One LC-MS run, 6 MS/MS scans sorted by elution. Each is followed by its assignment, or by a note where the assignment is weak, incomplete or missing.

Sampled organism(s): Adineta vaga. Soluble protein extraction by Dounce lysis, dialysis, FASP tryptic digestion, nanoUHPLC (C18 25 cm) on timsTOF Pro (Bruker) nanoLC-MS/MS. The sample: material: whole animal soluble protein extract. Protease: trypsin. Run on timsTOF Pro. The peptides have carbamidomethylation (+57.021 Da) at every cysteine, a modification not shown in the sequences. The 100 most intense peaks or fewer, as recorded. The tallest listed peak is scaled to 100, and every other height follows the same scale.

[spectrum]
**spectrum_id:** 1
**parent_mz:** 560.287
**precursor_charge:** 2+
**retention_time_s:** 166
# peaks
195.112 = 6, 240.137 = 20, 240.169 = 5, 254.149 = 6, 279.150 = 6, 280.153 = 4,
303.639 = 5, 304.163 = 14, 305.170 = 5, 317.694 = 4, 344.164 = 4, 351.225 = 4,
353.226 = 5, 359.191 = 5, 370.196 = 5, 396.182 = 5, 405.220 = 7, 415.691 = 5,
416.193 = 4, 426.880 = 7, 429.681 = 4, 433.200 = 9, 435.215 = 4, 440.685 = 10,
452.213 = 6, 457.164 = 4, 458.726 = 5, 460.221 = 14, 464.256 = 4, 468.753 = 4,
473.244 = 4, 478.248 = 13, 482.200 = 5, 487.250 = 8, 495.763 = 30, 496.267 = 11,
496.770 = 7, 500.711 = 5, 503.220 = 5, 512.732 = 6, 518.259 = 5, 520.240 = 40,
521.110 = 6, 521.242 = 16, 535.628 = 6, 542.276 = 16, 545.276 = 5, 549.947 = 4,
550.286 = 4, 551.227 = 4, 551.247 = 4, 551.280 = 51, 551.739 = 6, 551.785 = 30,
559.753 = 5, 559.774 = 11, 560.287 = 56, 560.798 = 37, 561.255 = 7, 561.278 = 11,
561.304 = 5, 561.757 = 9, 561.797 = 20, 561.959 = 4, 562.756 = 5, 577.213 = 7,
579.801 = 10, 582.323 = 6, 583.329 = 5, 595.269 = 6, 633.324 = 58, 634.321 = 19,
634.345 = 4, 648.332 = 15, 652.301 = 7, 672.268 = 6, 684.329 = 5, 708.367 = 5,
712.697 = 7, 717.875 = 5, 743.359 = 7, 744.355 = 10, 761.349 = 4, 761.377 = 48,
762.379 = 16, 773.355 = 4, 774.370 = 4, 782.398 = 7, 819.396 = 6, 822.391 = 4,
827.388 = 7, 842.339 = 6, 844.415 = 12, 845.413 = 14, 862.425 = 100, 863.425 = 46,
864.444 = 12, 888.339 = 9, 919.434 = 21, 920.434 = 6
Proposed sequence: unidentified

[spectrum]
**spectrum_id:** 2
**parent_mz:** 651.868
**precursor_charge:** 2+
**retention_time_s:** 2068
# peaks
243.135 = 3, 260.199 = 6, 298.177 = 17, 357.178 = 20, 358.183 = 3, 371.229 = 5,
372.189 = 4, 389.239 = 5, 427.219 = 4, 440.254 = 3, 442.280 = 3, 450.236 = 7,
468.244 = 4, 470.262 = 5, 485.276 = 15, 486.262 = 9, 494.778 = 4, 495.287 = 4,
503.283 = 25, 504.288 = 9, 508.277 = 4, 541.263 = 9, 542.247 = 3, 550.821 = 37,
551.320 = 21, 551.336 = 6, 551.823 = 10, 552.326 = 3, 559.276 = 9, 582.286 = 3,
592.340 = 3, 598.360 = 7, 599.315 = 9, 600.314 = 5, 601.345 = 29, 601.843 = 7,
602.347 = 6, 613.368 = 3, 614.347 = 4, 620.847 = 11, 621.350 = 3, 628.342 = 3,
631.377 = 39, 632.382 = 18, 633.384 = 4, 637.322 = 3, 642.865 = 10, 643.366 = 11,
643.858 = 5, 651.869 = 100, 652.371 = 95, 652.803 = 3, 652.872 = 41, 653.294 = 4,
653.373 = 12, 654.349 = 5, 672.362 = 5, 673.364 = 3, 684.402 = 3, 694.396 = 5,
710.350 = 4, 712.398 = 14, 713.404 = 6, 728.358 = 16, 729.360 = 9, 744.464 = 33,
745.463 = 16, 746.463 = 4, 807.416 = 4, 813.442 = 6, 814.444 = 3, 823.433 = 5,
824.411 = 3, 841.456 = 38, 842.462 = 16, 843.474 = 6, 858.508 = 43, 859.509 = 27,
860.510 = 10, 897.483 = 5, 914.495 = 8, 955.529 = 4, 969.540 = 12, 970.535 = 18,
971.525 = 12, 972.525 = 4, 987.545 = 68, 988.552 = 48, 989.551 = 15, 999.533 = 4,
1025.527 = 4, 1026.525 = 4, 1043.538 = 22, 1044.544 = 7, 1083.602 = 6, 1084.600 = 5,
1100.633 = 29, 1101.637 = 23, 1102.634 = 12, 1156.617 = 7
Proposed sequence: unknown

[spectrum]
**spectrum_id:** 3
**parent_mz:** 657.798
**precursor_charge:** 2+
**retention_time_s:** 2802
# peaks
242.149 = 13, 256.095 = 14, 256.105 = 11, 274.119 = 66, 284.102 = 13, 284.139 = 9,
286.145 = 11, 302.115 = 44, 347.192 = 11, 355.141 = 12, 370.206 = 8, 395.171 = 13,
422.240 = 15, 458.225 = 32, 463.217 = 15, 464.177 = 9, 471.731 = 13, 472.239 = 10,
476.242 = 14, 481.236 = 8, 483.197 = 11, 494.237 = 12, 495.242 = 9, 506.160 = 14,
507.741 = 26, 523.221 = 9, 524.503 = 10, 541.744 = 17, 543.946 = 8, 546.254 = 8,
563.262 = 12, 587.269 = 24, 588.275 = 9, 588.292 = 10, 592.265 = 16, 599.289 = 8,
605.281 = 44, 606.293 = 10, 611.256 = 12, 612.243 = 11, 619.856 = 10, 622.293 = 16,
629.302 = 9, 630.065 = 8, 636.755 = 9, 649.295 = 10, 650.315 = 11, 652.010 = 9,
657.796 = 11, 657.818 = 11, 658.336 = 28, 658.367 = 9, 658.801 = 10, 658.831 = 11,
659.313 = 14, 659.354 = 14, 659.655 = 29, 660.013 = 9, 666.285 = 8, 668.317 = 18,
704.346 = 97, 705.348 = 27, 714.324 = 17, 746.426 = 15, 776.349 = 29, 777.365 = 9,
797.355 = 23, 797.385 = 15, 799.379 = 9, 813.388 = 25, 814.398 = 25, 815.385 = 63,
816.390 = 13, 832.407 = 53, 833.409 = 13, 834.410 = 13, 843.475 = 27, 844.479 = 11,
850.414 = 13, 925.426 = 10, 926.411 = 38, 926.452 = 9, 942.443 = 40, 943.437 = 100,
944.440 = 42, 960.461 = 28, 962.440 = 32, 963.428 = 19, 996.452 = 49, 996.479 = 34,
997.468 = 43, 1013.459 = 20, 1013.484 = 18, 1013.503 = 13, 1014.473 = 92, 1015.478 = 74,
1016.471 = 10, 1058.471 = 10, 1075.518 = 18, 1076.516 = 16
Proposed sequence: D[-18.0106]WAQQVEEAEK
Est. probability: 70%
Could also be: none close
Ion assignments: y(3)+ 347.192 | y(4)+ 476.242 | y(5)+ 605.281 | y(6)+ 704.346 | y(7)+ 832.407 | y(8)+ 960.461 | b(2)+ 284.102 | b(3)+ 355.141 | b(4)+ 483.197 | b(5)+ 611.256 | y(4)-H2O+ 458.225 | y(5)-H2O+ 587.269 | y(7)-H2O+ 814.398 | y(7)-NH3+ 815.385 | y(8)-H2O+ 942.443 | y(8)-NH3+ 943.437 | y(8)-H2O++ 471.731 | y(9)-H2O+ 1013.484 | y(9)-NH3+ 1014.473 | y(9)-NH3++ 507.741 | a(2)+ 256.105 | precursor-NH3++ 649.295 | y(5)-H2O+ 13C 588.275 | y(6)+ 13C 705.348 | y(7)-NH3+ 13C 816.390 | y(7)+ 13C 833.409 | y(7)+ 13C2 834.410 | y(8)-NH3+ 13C 944.440 | y(9)-NH3+ 13C 1015.478

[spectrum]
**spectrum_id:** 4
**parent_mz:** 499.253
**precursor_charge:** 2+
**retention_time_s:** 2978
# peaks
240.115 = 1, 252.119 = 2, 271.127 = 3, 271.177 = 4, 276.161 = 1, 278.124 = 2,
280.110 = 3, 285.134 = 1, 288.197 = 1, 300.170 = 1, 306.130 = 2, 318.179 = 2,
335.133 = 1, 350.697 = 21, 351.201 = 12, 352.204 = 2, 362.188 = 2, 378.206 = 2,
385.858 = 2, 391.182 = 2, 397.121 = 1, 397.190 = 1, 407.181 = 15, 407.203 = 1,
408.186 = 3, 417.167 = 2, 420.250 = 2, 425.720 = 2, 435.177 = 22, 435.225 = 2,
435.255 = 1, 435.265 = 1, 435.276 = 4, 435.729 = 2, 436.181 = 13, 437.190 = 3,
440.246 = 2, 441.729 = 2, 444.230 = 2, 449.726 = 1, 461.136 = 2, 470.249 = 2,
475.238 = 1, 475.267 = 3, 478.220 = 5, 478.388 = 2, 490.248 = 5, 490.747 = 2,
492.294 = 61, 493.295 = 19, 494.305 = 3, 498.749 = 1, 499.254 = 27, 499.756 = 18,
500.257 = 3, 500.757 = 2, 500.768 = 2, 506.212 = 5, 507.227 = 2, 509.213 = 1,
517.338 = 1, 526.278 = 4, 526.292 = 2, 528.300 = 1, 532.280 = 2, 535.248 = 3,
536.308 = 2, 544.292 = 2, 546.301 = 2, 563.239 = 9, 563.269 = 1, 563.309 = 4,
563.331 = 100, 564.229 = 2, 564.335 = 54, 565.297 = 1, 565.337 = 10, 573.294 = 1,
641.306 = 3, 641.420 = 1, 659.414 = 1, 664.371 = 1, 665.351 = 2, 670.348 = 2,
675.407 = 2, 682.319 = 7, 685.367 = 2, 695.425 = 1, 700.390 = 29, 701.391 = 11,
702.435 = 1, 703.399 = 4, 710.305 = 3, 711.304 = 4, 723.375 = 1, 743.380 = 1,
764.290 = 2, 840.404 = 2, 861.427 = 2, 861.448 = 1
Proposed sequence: [-18.0106]-EWHAGFLR
Est. probability: 35%
Could also be: [-18.0106]-EWHAGFIR (confidence 35%)
I/L variants: identical fragment masses.
Ion assignments (best match): y(3)+ 435.276 | y(4)+ 492.294 | y(5)+ 563.331 | y(6)+ 700.390 | y(6)++ 350.697 | b(3)+ 435.177 | b(4)+ 506.212 | b(5)+ 563.239 | b(6)+ 710.305 | y(2)-NH3+ 271.177 | y(4)-NH3+ 475.267 | y(5)-NH3+ 546.301 | y(7)-NH3++ 435.225 | b(2)-H2O+ 280.110 | b(3)-H2O+ 417.167 | a(3)+ 407.181 | a(4)+ 478.220 | precursor-H2O++ 490.248 | precursor++ 499.254 | y(6)++ 13C 351.201 | a(3)+ 13C 408.186 | precursor-H2O++ 13C 490.747 | y(4)+ 13C 493.295 | precursor++ 13C 499.756 | precursor++ 13C2 500.257 | precursor++ 13C3 500.757 | y(5)+ 13C 564.335 | y(5)+ 13C2 565.337 | y(6)+ 13C 701.391

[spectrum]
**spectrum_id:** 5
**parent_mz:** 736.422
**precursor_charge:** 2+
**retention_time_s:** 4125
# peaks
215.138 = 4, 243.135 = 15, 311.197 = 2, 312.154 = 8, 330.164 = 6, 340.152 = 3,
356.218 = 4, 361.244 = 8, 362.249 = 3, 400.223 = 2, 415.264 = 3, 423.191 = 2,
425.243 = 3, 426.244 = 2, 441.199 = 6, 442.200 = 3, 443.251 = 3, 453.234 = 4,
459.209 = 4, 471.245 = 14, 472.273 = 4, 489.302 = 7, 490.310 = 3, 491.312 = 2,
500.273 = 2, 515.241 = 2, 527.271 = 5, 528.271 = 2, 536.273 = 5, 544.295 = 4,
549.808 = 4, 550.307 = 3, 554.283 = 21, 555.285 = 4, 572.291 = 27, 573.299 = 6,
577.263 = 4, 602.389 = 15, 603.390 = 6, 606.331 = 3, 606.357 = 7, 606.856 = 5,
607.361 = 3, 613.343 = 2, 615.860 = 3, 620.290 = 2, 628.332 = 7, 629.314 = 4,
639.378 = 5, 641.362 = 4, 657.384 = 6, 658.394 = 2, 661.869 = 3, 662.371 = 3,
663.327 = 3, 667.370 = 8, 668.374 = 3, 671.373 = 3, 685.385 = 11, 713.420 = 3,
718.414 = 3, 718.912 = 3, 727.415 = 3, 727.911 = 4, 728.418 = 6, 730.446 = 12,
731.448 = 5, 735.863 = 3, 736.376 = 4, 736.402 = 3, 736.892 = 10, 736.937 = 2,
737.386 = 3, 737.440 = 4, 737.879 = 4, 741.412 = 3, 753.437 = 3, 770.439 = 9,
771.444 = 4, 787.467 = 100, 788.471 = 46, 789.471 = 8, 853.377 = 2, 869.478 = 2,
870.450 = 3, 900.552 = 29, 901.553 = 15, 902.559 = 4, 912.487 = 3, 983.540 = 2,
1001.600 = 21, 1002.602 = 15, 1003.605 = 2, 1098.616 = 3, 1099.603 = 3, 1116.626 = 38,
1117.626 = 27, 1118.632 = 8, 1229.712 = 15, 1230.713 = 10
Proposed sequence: none found

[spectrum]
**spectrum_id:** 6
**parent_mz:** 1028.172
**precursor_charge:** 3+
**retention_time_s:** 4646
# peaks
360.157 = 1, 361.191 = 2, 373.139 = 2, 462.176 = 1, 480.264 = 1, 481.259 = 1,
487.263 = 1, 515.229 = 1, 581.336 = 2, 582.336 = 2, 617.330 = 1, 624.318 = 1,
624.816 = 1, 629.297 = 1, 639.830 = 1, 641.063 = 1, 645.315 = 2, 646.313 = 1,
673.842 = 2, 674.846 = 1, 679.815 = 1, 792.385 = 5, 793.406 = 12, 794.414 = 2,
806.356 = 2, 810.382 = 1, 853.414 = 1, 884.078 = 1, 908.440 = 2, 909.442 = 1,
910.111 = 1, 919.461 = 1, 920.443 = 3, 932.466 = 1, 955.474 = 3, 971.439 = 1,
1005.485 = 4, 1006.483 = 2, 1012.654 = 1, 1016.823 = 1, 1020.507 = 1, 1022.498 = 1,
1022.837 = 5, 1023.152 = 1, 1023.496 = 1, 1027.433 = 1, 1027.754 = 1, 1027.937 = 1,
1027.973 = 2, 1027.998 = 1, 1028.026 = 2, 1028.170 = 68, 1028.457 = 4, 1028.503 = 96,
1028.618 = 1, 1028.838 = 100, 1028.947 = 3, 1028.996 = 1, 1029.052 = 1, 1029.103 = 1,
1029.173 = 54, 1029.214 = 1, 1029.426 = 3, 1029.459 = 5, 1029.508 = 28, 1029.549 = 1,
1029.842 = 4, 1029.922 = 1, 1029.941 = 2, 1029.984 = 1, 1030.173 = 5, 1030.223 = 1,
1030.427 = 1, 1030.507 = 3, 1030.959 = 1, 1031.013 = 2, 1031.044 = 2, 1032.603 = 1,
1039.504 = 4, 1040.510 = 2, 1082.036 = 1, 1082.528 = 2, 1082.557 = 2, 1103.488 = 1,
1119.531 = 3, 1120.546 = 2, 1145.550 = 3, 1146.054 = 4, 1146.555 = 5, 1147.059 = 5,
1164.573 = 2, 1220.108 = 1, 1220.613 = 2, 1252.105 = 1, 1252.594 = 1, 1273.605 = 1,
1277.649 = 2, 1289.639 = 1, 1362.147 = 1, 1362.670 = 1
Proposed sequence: AFAAFHFQPFISVDEQKNPDPN[+0.9840]FSTVK
Est. probability: 98%
Could also be: none close
Formula: C144H204N34O42; Residues whose order the peaks leave open: A1-F2, F5-H6, P9-F10, S12-V13, D14-Q16, P21-N22, F23-K27
Ion assignments: y(5)+ 581.336 | y(7)+ 793.406 | y(8)+ 908.440 | y(9)+ 1005.485 | y(10)+ 1119.531 | y(11)++ 624.318 | y(14)++ 810.382 | y(19)++ 1082.036 | y(25)+++ 955.474 | b(4)+ 361.191 | b(6)+ 645.315 | b(7)+ 792.385 | b(8)+ 920.443 | b(10)+ 1164.573 | b(11)+ 1277.649 | b(18)++ 1039.504 | b(20)++ 1145.550 | b(12)-H2O++ 673.842 | precursor+++ 1028.170 | int. PN[+0.9840]F 360.157 | int. DEQ 373.139 | y(5)+ 13C 582.336 | y(11)++ 13C 624.816 | b(6)+ 13C 646.313 | y(7)+ 13C 794.414 | y(8)+ 13C 909.442 | y(9)+ 13C 1006.483 | precursor+++ 13C 1028.503 | precursor+++ 13C2 1028.838 | b(20)++ 13C 1146.054 | b(20)++ 13C2 1146.555 | b(20)++ 13C3 1147.059